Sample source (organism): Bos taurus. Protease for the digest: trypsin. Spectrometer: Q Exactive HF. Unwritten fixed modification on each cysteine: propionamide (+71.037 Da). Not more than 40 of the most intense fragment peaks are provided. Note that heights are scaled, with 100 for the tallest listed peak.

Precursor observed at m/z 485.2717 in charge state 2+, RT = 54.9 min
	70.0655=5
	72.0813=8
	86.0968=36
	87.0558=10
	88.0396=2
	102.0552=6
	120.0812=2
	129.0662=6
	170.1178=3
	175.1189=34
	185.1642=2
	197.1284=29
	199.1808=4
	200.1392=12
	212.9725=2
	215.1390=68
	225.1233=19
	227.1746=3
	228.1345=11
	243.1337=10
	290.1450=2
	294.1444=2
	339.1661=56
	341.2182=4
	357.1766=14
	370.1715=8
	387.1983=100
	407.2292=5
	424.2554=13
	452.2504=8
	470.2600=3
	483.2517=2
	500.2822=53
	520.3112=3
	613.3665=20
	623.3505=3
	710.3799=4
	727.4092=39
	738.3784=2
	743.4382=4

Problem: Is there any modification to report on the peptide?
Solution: No, there is none to report.

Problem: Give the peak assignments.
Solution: 175.1189 is y1 +R, 290.1450 is y2 +D, 387.1983 is y3 +P, 500.2822 is y4 +L, 613.3665 is y5 +L, 727.4092 is y6 +N, 243.1337 is b2 +EI, 357.1766 is b3 +N, 470.2600 is b4 +L, 370.1715 is y3-NH3, 483.2517 is y4-NH3, 710.3799 is y6-NH3, 225.1233 is b2-H2O, 339.1661 is b3-H2O, 452.2504 is b4-H2O, 102.0552 is a1, 215.1390 is a2, 199.1808 is LL-CO internal, 200.1392 is IN-CO internal, 227.1746 is LL internal, 228.1345 is IN internal, 341.2182 is INL internal, 70.0655 is Imm-P, 86.0968 is Imm-L/I, 87.0558 is Imm-N, 88.0396 is Imm-D

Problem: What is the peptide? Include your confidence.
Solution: EINLLPDR
Estimated confidence: high

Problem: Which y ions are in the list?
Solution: y1, y2, y3, y4, y5 and y6.